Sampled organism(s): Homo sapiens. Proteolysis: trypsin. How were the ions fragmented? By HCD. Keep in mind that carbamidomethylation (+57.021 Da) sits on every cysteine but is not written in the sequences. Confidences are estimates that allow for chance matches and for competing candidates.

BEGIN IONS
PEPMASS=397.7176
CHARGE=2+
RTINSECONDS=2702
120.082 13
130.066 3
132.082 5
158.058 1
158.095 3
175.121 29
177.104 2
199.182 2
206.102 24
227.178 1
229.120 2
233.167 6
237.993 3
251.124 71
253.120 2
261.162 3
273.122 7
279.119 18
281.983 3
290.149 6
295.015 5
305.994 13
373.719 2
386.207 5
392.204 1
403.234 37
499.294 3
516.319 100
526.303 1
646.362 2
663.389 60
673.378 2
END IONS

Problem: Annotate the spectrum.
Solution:
120.082 Imm-F
158.095 y1-NH3+
175.121 y1+
199.182 internal-IL-CO
227.178 internal-IL
229.120 internal-LD
233.167 internal-FI-CO
251.124 a2+
261.162 internal-FI
273.122 y2-NH3+
279.119 b2+
290.149 y2+
386.207 y3-NH3+
392.204 b3+
403.234 y3+
499.294 y4-NH3+
516.319 y4+
646.362 y5-NH3+
663.389 y5+

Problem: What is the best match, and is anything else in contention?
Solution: MFILDR
Estimated confidence: 99%

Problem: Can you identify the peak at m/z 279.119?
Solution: That peak, m/z 279.119, is b2+: the first 2 residues (MF), charge 1+.

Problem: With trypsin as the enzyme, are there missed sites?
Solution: Zero.

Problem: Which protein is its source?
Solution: Sarcoplasmic/endoplasmic reticulum calcium ATPase 2 (ATP2A2, P16615), residues 366 to 371.

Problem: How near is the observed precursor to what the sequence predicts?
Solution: The calculated m/z equals 397.7151; accordingly, the error equals +6.3 ppm.